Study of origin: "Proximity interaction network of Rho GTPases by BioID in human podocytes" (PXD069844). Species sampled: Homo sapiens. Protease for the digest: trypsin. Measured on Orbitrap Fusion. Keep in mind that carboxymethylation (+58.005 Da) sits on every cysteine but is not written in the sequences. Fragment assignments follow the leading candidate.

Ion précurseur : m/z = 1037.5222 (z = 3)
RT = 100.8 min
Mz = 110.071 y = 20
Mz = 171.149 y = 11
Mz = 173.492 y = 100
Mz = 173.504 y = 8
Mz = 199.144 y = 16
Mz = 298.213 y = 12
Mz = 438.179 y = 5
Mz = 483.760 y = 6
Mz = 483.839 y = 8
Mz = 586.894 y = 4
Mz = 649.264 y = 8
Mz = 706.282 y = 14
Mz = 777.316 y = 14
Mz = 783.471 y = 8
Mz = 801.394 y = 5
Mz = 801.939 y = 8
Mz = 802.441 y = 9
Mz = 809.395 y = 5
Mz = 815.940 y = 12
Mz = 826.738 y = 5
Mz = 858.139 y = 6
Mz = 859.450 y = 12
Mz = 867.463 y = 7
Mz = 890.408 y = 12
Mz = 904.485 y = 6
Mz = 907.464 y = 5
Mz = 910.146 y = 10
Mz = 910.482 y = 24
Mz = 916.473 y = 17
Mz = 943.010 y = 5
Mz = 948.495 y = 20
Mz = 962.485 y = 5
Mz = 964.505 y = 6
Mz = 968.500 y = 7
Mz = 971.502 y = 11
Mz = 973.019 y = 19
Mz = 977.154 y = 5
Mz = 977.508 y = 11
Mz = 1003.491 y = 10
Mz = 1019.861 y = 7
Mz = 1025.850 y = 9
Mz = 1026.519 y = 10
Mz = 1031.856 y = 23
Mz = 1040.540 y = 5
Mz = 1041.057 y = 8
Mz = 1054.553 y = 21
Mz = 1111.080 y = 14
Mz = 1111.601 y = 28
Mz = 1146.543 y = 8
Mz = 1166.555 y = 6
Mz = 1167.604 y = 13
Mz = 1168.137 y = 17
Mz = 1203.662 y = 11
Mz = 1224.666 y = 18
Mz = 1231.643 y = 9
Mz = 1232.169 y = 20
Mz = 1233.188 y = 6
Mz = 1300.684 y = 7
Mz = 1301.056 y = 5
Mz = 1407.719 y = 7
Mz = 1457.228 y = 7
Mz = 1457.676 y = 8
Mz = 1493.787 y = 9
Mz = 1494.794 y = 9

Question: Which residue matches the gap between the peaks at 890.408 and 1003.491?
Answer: Gap 113.083: leucine or isoleucine (L/I), residue mass 113.084.

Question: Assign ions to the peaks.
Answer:
m/z 649.26: y5
m/z 706.28: y6 +G
m/z 777.32: y7 +A
m/z 890.41: y8 +L
m/z 1003.49: y9 +I
m/z 1166.56: y10 +Y
m/z 809.40: y14++
m/z 199.14: b2 +VV
m/z 298.21: b3 +V
m/z 783.47: b7
m/z 1224.67: b11
m/z 1493.79: b14 +PTA
m/z 815.94: b15++ +H
m/z 859.45: b16++ +S
m/z 916.47: b17++ +N
m/z 973.02: b18++ +L
m/z 1054.55: b19++ +Y
m/z 1111.08: b20++ +I
m/z 1167.60: b21++ +L
m/z 1231.64: b23++ +AG
m/z 907.46: b17-H2O++
m/z 964.51: b18-NH3++
m/z 171.15: a2
m/z 1031.86: precursor-NH3+++
m/z 438.18: int GHEN
m/z 110.07: imm. H
m/z 1494.79: b14 13C

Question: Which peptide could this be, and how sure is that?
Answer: VVVLESRPTENPTAHSNLYILAGHENSY
Certainty: 0.99

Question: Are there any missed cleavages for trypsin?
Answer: There are none.

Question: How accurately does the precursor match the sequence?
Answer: -0.7 ppm, based on a calculated m/z of 1037.5229.